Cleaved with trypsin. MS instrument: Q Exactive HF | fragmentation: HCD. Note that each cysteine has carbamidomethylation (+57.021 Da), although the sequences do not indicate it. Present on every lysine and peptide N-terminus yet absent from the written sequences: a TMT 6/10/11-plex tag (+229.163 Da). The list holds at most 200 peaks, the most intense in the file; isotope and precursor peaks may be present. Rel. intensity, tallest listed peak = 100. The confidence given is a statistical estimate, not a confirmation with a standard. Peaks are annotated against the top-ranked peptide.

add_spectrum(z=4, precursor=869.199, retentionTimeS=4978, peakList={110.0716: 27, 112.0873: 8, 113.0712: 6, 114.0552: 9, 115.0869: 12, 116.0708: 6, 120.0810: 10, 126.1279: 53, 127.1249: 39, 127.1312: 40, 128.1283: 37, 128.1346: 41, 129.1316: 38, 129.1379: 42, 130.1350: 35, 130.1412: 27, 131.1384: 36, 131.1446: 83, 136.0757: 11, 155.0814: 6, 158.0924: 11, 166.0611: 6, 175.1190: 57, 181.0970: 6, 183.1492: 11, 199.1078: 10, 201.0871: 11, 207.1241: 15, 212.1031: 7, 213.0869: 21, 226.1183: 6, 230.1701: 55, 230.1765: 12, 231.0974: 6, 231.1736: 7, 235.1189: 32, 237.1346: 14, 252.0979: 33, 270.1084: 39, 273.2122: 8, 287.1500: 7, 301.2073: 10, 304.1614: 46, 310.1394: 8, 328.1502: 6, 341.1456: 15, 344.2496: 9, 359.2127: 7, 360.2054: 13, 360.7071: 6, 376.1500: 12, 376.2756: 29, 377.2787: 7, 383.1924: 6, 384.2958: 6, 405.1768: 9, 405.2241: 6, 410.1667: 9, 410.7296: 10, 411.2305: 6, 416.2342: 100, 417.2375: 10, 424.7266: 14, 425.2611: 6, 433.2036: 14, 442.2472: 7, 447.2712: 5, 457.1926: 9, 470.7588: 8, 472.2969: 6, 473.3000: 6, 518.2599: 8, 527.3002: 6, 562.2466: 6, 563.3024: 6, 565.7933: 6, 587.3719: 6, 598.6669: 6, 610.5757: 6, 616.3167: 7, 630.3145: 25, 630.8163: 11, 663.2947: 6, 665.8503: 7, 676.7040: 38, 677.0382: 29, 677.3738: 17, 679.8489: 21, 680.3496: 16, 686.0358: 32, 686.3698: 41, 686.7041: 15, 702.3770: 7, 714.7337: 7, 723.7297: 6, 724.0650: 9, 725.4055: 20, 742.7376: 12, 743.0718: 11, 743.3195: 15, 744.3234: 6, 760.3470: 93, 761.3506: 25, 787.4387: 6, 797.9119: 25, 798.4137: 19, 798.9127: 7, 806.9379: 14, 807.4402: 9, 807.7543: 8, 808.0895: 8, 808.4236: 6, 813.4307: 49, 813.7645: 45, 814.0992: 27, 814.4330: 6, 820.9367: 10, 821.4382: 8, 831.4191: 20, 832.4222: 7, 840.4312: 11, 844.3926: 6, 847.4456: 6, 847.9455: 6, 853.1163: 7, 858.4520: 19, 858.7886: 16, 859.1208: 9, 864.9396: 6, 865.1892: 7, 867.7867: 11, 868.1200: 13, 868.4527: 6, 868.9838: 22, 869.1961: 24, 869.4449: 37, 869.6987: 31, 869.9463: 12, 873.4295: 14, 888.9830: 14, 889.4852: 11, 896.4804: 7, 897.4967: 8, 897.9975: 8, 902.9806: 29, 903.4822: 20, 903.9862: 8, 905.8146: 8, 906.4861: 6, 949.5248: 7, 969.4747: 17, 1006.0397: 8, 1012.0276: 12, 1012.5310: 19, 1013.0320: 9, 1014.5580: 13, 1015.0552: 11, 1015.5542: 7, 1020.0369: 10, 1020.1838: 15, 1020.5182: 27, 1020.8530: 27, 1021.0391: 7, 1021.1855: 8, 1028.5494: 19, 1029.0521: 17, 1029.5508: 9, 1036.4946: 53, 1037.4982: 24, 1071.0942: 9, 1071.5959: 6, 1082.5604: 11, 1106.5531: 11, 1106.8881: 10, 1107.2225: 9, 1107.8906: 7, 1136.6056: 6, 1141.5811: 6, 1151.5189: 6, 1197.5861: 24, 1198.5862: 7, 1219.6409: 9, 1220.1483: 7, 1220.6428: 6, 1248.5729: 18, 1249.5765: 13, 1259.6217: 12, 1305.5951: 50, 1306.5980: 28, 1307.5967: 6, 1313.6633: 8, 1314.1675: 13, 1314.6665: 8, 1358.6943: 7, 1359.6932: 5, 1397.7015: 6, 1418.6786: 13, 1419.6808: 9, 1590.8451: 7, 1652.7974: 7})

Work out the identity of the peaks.
175.1190: y1 +R
304.1614: y2 +E
433.2036: y3 +E
562.2466: y4 +E
663.2947: y5 +T
760.3470: y6 +P
873.4295: y7 +I
1036.4946: y8 +Y
1151.5189: y9 +D
1248.5729: y10 +P
1305.5951: y11 +G
1418.6786: y12 +I
1652.7974: y14 +PH
1313.6633: y23^2
1020.1838: y26^3 +FRE
301.2073: b1 +A
416.2342: b2 +D
563.3024: b3 +F
360.2054: b4^2 +R
424.7266: b5^2 +E
565.7933: b8^2 +PNA
1259.6217: b9 +E
630.3145: b9^2
1358.6943: b10 +V
679.8489: b10^2
1028.5494: b16^2
686.0358: b16^3
723.7297: b17^3 +I
742.7376: b18^3 +G
1219.6409: b20^2 +PD
813.4307: b20^3
158.0924: y1-17
743.3195: y6-17
702.3770: b4-17
831.4191: b5-17
797.9119: b12-17^2
902.9806: b14-17^2
1020.0369: b16-17^2
273.2122: a1
864.9396: precursor-17^4
869.1961: precursor^4
155.0814: int(GP)
181.0970: int(PT-18)
199.1078: int(PT)
201.0871: int(AE)
207.1241: int(PH-28)
212.1031: int(PN)
213.0869: int(PD)
231.0974: int(TE)
235.1189: int(PH)
270.1084: int(GPD)
310.1394: int(PTE-18)
328.1502: int(PTE)
341.1456: int(EPN)
376.1500: int(PDY)
383.1924: int(IGPD)
405.2241: int(PHIG)
457.1926: int(PTEE)
110.0716: Imm-H
112.0873: Imm-R-17
120.0810: Imm-F
136.0757: Imm-Y
230.1701: tag ion
126.1279: tag reporter
127.1249: tag reporter
127.1312: tag reporter
128.1283: tag reporter
128.1346: tag reporter
129.1316: tag reporter
129.1379: tag reporter
130.1350: tag reporter
130.1412: tag reporter
131.1384: tag reporter
131.1446: tag reporter
231.1736: tag ion 13C
360.7071: b4^2 13C
417.2375: b2 13C
630.8163: b9^2 13C
680.3496: b10^2 13C
686.3698: b16^3 13C
686.7041: b16^3 13C2
724.0650: b17^3 13C
743.0718: b18^3 13C
744.3234: y6-17 13C
761.3506: y6 13C
798.4137: b12-17^2 13C
798.9127: b12-17^2 13C2
813.7645: b20^3 13C
814.0992: b20^3 13C2
814.4330: b20^3 13C3
832.4222: b5-17 13C
865.1892: precursor-17^4 13C
869.4449: precursor^4 13C
869.6987: precursor^4 13C2
869.9463: precursor^4 13C3
903.4822: b14-17^2 13C
903.9862: b14-17^2 13C2
1020.5182: y26^3 13C
1020.8530: y26^3 13C2
1021.1855: y26^3 13C3
1029.0521: b16^2 13C
1029.5508: b16^2 13C2
1037.4982: y8 13C
1220.1483: b20^2 13C
1220.6428: b20^2 13C2
1249.5765: y10 13C
1306.5980: y11 13C
1307.5967: y11 13C2
1314.1675: y23^2 13C
1314.6665: y23^2 13C2
1359.6932: b10 13C
1419.6808: y12 13C

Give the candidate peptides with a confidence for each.
ADFREPNAEVPRPIPHIGPDYIPTEEER
How sure: 0.99
Runners-up: none found

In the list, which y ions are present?
y1, y2, y3, y4, y5, y6, y7, y8, y9, y10, y11, y12, y14, y23 and y26.

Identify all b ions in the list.
b1, b2, b3, b4, b5, b8, b9, b10, b16, b17, b18 and b20.